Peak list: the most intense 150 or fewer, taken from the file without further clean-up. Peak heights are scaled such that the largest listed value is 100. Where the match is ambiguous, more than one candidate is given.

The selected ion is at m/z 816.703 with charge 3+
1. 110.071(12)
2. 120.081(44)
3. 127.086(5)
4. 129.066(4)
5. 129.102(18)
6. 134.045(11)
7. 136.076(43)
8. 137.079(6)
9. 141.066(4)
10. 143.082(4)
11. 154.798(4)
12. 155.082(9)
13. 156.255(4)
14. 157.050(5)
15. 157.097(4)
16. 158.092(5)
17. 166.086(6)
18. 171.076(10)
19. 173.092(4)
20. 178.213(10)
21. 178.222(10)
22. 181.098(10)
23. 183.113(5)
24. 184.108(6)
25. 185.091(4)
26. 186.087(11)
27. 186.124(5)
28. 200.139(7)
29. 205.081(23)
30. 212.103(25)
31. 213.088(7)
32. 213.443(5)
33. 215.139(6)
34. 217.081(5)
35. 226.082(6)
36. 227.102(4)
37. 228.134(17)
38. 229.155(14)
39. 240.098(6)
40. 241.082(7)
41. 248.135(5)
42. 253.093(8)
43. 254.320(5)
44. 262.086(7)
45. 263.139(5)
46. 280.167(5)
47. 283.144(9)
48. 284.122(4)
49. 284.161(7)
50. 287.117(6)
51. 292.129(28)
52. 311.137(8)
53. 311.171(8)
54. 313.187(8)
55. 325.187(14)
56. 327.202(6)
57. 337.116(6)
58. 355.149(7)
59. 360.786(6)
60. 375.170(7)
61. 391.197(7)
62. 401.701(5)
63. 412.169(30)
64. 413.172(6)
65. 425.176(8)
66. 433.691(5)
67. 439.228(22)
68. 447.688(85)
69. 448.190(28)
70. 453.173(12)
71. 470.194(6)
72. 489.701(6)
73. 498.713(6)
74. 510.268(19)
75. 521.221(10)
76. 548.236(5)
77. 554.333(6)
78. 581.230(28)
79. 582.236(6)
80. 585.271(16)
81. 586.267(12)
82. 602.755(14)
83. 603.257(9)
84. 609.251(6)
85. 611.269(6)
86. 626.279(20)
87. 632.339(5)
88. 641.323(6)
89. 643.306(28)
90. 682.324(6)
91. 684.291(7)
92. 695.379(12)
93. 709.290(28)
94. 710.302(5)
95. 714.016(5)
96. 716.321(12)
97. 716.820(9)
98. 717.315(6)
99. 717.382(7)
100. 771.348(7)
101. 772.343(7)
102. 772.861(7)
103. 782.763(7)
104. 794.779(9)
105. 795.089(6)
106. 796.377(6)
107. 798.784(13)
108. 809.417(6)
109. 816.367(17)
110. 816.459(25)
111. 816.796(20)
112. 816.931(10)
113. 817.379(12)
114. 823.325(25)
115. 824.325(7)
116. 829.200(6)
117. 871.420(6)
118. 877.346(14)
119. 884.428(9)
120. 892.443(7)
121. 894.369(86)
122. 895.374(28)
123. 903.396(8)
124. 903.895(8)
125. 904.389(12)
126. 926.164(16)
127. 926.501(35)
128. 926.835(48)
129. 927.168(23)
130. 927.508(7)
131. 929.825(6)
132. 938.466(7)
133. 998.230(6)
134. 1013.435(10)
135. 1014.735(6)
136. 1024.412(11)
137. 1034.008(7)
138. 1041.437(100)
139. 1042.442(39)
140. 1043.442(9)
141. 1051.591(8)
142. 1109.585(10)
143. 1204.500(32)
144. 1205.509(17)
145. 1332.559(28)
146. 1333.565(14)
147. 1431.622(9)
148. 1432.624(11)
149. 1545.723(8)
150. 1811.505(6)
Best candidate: HDEAQQNAFYQVLNM(ox)PNLNAD - firm
PTMs: oxidation on M15 | Formula: C104H154N30O37S | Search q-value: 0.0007 | Protein match: Immunoglobulin G-binding protein A (spa, P38507) | Residues: 39-59
Matched peaks: {"110.07": "imm. H", "120.08": "imm. F", "134.05": "y1", "136.08": "imm. Y", "137.08": "imm. Y 13C", "158.09": "internal-NA-CO", "184.11": "internal-PN-CO", "186.09": "internal-NA", "200.14": "internal-QV-CO", "205.08": "y2", "212.10": "internal-PN", "228.13": "internal-QV", "253.09": "b2", "262.09": "internal-NM(ox)", "283.14": "internal-FY-CO", "292.13": "internal-YQ", "311.14": "internal-FY", "325.19": "internal-PNL", "327.20": "internal-VLN", "355.15": "b6^2", "375.17": "internal-LNM(ox)", "391.20": "internal-YQV", "412.17": "b7^2", "425.18": "a4", "439.23": "internal-PNLN", "447.69": "b8^2", "448.19": "b8^2 13C", "453.17": "b4", "510.27": "internal-PNLNA", "521.22": "b9^2", "581.23": "b5", "582.24": "b5 13C", "602.76": "b10^2", "603.26": "b10^2 13C", "626.28": "y6-NH3", "643.31": "y6", "709.29": "b6", "716.32": "b12^2", "716.82": "b12^2 13C", "772.86": "b13^2", "823.33": "b7", "824.33": "b7 13C", "877.35": "b8-NH3", "894.37": "b8", "895.37": "b8 13C", "903.40": "b15^2", "903.90": "b15^2 13C", "904.39": "y8", "1024.41": "b9-NH3", "1041.44": "b9", "1042.44": "b9 13C", "1043.44": "b9 13C2", "1204.50": "b10", "1205.51": "b10 13C", "1332.56": "b11", "1333.57": "b11 13C", "1431.62": "b12", "1432.62": "b12 13C"}

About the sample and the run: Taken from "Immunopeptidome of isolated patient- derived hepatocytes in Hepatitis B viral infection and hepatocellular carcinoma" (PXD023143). The biological source of the sample is Homo sapiens. Sample details: extract: HLA-I bound peptides (immunoprecipitation). Keep in mind that nobody digested this sample with a protease before measuring it. Spectra were acquired by HCD fragmentation; the instrument was Orbitrap Fusion Lumos.